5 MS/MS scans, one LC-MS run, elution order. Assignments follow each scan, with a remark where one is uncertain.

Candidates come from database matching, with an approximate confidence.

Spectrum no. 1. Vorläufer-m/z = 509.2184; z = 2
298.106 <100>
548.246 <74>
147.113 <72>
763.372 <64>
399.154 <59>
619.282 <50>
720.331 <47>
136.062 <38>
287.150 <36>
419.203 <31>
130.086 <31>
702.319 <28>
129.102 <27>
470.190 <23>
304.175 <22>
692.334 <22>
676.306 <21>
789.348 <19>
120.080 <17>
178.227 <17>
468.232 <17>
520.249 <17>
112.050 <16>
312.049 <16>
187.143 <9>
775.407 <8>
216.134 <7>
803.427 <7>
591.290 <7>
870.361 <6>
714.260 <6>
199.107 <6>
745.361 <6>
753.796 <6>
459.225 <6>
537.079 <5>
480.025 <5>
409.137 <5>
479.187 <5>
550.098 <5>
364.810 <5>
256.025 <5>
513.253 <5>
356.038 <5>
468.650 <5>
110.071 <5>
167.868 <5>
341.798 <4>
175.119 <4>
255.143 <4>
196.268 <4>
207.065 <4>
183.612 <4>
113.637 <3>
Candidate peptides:
#1 FRDEATC[+47.9847]K, probability 90%
Peaks accounted for: 120.080 is imm(F); 129.102 is y1-H2O; 130.086 is y1-NH3; 147.113 is y1; 287.150 is b2-NH3; 298.106 is y2; 304.175 is b2; 399.154 is y3; 419.203 is b3; 470.190 is y4; 520.249 is a4; 548.246 is b4; 591.290 is a5; 619.282 is b5; 692.334 is a6; 702.319 is b6-H2O; 714.260 is y6; 720.331 is b6; 870.361 is y7

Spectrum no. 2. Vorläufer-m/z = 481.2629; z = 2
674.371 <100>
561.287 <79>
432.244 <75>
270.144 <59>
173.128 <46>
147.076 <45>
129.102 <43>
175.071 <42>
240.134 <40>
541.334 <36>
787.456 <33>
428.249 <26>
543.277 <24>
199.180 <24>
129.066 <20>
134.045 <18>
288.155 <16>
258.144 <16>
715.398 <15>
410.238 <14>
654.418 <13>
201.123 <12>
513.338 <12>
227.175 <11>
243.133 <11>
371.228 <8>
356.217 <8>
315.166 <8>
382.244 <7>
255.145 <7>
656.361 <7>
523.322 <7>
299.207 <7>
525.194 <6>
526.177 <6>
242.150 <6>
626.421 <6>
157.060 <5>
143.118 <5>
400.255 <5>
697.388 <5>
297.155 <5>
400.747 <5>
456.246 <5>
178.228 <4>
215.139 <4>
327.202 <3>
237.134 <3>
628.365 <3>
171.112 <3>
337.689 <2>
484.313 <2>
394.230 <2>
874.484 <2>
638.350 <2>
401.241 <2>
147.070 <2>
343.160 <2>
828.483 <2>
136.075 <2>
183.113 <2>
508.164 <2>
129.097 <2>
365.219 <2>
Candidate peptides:
#1 SSLLEKGLD, probability 99%
Peaks accounted for: 134.045 is y1; 143.118 is int(GL-CO); 147.076 is a2; 157.060 is b2-H2O; 171.112 is int(GL); 173.128 is int(SL-CO); 175.071 is b2; 183.113 is int(SL-H2O); 199.180 is int(LL-CO); 201.123 is int(SL); 215.139 is int(LE-CO); 227.175 is int(LL); 240.134 is int(EK-H2O); 243.133 is int(LE); 258.144 is int(EK); 270.144 is b3-H2O; 288.155 is b3; 297.155 is int(EKG-H2O); 299.207 is int(KGL); 315.166 is int(EKG); 337.689 is y6++; 356.217 is int(LLE); 371.228 is int(LEK); 394.230 is y7++; 401.241 is b4; 428.249 is int(LEKG); 432.244 is y4; 484.313 is int(LLEK); 543.277 is y5-H2O; 561.287 is y5; 656.361 is y6-H2O; 674.371 is y6; 697.388 is b7-H2O; 715.398 is b7; 787.456 is y7; 828.483 is b8; 874.484 is y8

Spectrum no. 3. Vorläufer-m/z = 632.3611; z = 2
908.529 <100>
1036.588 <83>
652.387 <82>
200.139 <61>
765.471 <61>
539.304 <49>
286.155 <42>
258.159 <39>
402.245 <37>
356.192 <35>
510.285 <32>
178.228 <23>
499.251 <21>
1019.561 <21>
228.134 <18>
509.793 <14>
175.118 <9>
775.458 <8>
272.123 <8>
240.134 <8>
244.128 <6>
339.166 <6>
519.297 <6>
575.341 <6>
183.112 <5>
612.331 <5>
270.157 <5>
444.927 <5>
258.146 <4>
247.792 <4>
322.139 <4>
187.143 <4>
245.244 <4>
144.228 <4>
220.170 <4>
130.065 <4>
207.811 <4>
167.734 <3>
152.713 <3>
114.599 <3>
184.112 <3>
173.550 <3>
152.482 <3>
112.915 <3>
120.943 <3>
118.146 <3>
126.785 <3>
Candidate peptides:
#1 NLQE[+14.0157]ILHGAVR, probability 90%
Peaks accounted for: 175.118 is y1; 200.139 is a2; 228.134 is b2; 244.128 is int(QE[+14.0157]-CO); 270.157 is y5++; 272.123 is int(QE[+14.0157]); 339.166 is b3-NH3; 356.192 is b3; 402.245 is y4; 499.251 is b4; 509.793 is y9-H2O++; 510.285 is y9-NH3++; 539.304 is y5; 575.341 is y10++; 612.331 is b5; 652.387 is y6; 765.471 is y7; 908.529 is y8; 1019.561 is y9-NH3; 1036.588 is y9

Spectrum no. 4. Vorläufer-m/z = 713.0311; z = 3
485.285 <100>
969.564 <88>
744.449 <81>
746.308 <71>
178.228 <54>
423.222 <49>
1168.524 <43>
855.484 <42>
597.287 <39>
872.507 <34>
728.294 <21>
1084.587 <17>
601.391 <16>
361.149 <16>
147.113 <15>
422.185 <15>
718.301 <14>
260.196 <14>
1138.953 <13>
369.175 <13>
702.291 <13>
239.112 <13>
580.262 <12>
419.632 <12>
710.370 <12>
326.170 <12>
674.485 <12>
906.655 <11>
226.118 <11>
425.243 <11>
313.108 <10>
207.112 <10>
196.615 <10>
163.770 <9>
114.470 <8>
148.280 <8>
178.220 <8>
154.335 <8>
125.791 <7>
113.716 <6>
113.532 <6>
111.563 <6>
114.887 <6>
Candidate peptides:
#1 GDSFTHTPPLDPQE[+14.0157]LDILK, probability 90%
Peaks accounted for: 147.113 is y1; 226.118 is int(PQ); 239.112 is int(TH); 260.196 is y2; 326.170 is int(PLD); 369.175 is int(PQE[+14.0157]); 422.185 is b8++; 423.222 is int(PPLD); 485.285 is y8++; 597.287 is int(PQE[+14.0157]LD); 601.391 is y5; 710.370 is int(PQE[+14.0157]LDI); 728.294 is b7-H2O; 744.449 is y6; 746.308 is b7; 855.484 is y7-NH3; 872.507 is y7; 969.564 is y8; 1084.587 is y9; 1168.524 is b11

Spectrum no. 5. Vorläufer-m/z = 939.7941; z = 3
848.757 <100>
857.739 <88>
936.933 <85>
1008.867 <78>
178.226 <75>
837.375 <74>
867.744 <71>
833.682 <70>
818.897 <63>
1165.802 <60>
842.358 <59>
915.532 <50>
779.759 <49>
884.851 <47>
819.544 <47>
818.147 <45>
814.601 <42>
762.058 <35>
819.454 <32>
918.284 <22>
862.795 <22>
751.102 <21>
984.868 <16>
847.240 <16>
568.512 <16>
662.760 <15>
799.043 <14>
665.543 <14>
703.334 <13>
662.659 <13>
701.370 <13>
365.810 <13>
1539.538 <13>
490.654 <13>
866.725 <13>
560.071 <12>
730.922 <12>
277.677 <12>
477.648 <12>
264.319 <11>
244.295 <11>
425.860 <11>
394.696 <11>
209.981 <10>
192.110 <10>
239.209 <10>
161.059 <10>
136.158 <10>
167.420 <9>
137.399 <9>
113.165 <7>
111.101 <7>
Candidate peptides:
#1 FSGLPLNASGSDSDLYFTQGDNRIGGK via the M+1 peak, probability 55%
#2 RLSRPLEC[+57.0215]SC[+57.0215]FRTSIWDETLYK, probability 5%
Another sequence also explains some of the peaks.
Peaks accounted for (top candidate): 936.933 is y17++

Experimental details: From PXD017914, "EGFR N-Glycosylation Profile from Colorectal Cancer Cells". The sample was taken from Homo sapiens. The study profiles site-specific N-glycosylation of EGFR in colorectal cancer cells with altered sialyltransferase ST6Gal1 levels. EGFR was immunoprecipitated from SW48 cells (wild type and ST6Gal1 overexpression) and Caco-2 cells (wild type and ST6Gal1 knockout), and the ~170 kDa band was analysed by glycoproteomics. Recorded for this sample: material: EGFR immunoprecipitate from colorectal cancer cells (in-gel digest); extract: EGFR immunoprecipitation, ~170 kDa gel band. Protein cleavage by trypsin. Spectra were recorded on Orbitrap Fusion using HCD fragmentation.